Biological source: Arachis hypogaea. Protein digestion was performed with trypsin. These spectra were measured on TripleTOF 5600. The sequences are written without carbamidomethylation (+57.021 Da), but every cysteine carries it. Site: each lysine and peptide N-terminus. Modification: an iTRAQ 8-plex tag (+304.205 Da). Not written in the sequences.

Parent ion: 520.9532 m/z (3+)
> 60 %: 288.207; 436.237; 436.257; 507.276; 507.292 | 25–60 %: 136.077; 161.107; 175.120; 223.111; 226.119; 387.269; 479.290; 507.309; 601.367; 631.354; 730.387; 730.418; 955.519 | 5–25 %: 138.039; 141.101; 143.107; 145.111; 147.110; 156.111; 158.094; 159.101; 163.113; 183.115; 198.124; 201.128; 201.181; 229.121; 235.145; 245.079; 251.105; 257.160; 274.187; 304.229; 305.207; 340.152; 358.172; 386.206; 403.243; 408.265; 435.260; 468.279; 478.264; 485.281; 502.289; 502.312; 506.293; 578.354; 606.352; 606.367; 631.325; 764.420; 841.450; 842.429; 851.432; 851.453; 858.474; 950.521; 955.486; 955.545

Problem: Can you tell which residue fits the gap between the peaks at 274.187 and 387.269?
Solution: gap=113.082; residue=leucine or isoleucine (L/I); residue mass=113.084

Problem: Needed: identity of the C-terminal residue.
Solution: Arginine, R.

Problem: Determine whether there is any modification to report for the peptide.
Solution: No modifications to list.

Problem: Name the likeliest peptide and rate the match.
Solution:
- MAVPQVEDIVR, very high

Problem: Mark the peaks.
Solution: 158.094 y1-NH3; 175.120 y1; 257.160 y2-NH3; 274.187 y2; 387.269 y3; 408.265 a1; 436.257 b1; 478.264 y8++; 479.290 a2; 485.281 y4-NH3; 502.289 y4; 507.292 b2; 578.354 a3; 606.352 b3; 730.418 y6; 841.450 y7-NH3; 858.474 y7; 955.519 y8